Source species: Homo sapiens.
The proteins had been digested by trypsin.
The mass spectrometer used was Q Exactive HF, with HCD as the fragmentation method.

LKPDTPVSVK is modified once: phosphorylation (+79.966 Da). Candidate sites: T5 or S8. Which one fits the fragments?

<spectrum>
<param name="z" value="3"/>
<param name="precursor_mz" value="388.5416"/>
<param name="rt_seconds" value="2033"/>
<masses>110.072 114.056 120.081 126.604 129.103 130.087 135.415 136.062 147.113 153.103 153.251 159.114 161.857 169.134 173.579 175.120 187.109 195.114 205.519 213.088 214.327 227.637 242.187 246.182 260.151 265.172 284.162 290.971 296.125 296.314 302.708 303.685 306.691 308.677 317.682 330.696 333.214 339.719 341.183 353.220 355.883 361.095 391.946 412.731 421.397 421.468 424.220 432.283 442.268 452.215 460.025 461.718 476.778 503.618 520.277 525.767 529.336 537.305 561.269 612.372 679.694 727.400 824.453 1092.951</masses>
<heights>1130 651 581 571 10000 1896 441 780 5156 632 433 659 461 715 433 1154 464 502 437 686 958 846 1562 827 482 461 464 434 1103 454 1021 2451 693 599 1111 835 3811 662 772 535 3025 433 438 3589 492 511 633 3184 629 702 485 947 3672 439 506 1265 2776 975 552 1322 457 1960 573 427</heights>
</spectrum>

The modified site is T5, giving LKPDT[Phospho]PVSVK. Putting the modification on T5 matches y3 at 333.214, y4 at 432.283 and y5 at 529.336; putting it on S8 does not.

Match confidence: 99%
Matched peaks:
129.103  y1-H2O
147.113  y1
333.214  y3
476.778  y9-H3PO4++
412.731  y8-H3PO4++
432.283  y4
355.883  prec-H3PO4+++
529.336  y5
727.400  y7-H3PO4
130.087  y1-NH3
242.187  b2
612.372  y6-H3PO4
525.767  y9++
317.682  b6-H3PO4++
537.305  b5-H3PO4
461.718  y8++
227.637  b4++
246.182  y2
341.183  internal KPD
306.691  y6-H3PO4++
213.088  internal PD
159.114  internal VS-CO
824.453  y8-H3PO4
284.162  internal PVS
187.109  internal VS
265.172  y5++